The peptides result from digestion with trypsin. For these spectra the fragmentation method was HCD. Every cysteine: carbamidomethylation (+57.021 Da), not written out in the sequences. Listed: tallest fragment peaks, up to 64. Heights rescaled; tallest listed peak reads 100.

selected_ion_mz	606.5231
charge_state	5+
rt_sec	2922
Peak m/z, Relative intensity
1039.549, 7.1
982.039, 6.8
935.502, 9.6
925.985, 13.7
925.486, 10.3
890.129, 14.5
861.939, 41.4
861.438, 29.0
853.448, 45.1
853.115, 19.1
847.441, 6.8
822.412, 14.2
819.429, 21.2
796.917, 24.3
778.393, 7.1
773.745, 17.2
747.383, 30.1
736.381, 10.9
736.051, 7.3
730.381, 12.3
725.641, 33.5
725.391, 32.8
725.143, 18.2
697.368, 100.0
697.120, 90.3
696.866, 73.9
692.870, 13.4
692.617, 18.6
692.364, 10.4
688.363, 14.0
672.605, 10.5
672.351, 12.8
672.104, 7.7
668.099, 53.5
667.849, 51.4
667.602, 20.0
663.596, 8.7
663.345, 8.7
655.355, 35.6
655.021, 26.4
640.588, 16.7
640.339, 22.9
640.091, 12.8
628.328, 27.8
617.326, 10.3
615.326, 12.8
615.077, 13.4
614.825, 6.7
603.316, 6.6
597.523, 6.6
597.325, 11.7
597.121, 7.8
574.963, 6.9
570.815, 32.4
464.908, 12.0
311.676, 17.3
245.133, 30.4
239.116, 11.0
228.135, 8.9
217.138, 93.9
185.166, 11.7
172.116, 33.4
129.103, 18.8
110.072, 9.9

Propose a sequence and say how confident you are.
MLVQTHLQDLKEVTHDLLYEGYRAR
Estimated probability: 99%

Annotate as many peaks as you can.
immonium H 110.072 | a2 217.138 | b2 245.133 | y5 2+ 311.676 | y11 3+ 464.908 | y9 2+ 570.815 | y15 3+ 617.326 | y10 2+ 628.328 | y16 3+ 655.021 | y16 3+ M+1 655.355 | b6-H2O 692.364 | y18 3+ 736.051 | y18 3+ M+1 736.381 | y12 2+ 747.383 | y19 3+ 773.745 | y13 2+ 796.917 | y20 3+ 819.429 | y21 3+ 853.115 | y21 3+ M+1 853.448 | y14 2+ 861.438 | y14 2+ M+1 861.939 | y15 2+ 925.486 | y15 2+ M+1 925.985 | y17 2+ 1039.549